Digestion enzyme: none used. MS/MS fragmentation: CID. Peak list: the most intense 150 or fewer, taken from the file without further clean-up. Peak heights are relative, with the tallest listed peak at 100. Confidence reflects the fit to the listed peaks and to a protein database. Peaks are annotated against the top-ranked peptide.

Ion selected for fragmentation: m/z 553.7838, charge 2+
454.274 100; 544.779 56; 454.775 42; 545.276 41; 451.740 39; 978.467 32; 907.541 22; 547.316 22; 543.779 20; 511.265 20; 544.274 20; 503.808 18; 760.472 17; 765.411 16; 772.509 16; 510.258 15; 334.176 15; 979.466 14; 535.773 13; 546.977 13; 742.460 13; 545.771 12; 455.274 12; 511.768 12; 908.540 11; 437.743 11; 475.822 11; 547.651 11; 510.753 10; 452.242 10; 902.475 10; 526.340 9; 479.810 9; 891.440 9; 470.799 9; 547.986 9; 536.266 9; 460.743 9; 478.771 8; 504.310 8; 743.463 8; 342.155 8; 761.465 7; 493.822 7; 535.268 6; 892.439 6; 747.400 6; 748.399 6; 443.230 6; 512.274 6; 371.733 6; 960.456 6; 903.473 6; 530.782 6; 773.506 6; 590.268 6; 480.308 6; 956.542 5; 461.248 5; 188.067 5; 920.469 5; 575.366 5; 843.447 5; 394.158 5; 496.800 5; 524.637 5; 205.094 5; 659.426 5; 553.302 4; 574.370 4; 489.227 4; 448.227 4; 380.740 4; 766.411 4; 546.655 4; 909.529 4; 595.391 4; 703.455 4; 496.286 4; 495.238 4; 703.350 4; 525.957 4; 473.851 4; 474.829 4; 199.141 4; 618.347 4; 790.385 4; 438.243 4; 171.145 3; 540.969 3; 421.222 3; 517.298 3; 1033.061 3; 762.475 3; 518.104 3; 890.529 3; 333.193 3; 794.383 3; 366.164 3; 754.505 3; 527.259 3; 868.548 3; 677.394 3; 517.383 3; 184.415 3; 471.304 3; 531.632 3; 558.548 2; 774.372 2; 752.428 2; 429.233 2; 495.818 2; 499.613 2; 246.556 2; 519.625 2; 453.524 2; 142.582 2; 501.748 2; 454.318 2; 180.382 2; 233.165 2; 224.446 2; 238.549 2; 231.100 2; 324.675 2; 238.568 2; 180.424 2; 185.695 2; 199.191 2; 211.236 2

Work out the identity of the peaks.
205.094 (y1); 342.155 (y2); 489.227 (y3); 590.268 (y4); 703.350 (y5); 790.385 (y6); 891.440 (y7); 978.467 (y8); 517.298 (b5); 618.347 (b6); 765.411 (b7); 902.475 (b8); 451.740 (b8^2); 960.456 (y8-H2O); 747.400 (b7-H2O); 443.230 (b8-NH3^2); 544.779 (precursor-H2O^2); 452.242 (b8^2+i); 545.276 (precursor-H2O^2+i); 766.411 (b7+i); 892.439 (y7+i); 903.473 (b8+i); 979.466 (y8+i)

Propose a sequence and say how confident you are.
{"KSTSLTFHW": "99%"}

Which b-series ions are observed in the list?
b5, b6, b7 and b8.

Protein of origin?
Sentrin-specific protease 3 (SENP3, Q9H4L4), residues 140 to 148.